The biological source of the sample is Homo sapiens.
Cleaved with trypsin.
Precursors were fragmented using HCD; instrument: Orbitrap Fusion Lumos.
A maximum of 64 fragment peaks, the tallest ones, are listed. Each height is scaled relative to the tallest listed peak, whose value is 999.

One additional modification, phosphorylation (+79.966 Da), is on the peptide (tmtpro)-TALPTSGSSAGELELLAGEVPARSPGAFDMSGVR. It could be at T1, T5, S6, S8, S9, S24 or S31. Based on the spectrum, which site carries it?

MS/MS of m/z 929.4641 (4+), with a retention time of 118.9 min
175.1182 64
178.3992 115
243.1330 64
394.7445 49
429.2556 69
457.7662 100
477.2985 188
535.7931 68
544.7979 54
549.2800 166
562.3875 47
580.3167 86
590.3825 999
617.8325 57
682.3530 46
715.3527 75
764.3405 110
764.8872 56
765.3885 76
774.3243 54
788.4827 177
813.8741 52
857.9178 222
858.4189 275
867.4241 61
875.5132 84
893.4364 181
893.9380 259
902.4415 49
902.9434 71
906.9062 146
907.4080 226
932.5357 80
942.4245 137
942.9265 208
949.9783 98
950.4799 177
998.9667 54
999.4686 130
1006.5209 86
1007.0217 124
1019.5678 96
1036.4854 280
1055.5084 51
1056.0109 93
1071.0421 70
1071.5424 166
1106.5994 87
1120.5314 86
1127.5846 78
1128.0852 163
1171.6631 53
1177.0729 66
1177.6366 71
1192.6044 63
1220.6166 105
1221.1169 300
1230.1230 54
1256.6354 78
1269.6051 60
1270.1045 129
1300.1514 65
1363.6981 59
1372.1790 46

The evidence from y5 at 549.2800 and y10 at 1036.4854 fits S24 and not S31. ion(s): y14++ at 764.3405, y17++ at 906.9062 and y18++ at 942.4245 | fits: S24 | does not fit: S9. Evidence: y14++ at 764.3405, y17++ at 906.9062 and y18++ at 942.4245. Fits S24. Does not fit S8. S24 is the modified position, so the peptide reads (tmtpro)-TALPTSGSSAGELELLAGEVPARS(ph)PGAFDMSGVR.

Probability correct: 0.99
Annotation: 175.1182 [y1], 549.2800 [y5], 1036.4854 [y10], 764.3405 [y14++], 813.8741 [y15++], 906.9062 [y17++], 942.4245 [y18++], 998.9667 [y19++], 1055.5084 [y20++], 1269.6051 [y24++], 477.2985 [b2], 590.3825 [b3], 788.4827 [b5], 875.5132 [b6], 932.5357 [b7], 1019.5678 [b8], 1106.5994 [b9], 1177.6366 [b10], 1363.6981 [b12], 715.3527 [y14-H3PO4++], 764.8872 [y15-H3PO4++], 857.9178 [y17-H3PO4++], 893.4364 [y18-H3PO4++], 949.9783 [y19-H3PO4++], 1006.5209 [y20-H3PO4++], 1071.0421 [y21-H3PO4++], 1127.5846 [y22-H3PO4++], 1220.6166 [y24-H3PO4++], 562.3875 [a3], 243.1330 [EL internal], 765.3885 [y15-H3PO4++ M+1], 858.4189 [y17-H3PO4++ M+1], 893.9380 [y18-H3PO4++ M+1], 907.4080 [y17++ M+1], 942.9265 [y18++ M+1], 950.4799 [y19-H3PO4++ M+1], 1007.0217 [y20-H3PO4++ M+1], 1056.0109 [y20++ M+1], 1071.5424 [y21-H3PO4++ M+1], 1128.0852 [y22-H3PO4++ M+1], 1221.1169 [y24-H3PO4++ M+1], 1270.1045 [y24++ M+1]